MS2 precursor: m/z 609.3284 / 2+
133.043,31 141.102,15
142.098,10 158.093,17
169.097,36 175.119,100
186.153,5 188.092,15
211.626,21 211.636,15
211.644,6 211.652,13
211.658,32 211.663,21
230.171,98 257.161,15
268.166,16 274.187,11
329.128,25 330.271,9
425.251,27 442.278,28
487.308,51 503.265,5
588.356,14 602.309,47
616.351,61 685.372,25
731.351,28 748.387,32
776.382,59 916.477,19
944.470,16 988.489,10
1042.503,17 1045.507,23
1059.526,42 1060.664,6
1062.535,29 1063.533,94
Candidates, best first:
#1 K(+229.16)EEC(+57.02)PAVR, 0.70
#2 (+229.16)-KEEC(+57.02)PAVR, 0.05
Same sequence; the site is what is uncertain.
Explained peaks (best match): 175.119: y1, 274.187: y2, 442.278: y4, 602.309: y5, 731.351: y6, 487.308: b2, 616.351: b3, 776.382: b4, 944.470: b6, 158.093: y1-NH3, 257.161: y2-NH3, 425.251: y4-NH3, 330.271: a1, 588.356: a3, 748.387: a4, 916.477: a6, 141.102: int PA-CO, 169.097: int PA, 268.166: int PAV, 329.128: int C(+57.02)PA, 133.043: Imm-C(cam), 230.171: cleaved tag

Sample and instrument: Organism of origin: Mus musculus. The peptides result from digestion with trypsin. Mass spectrometer: Q Exactive HF.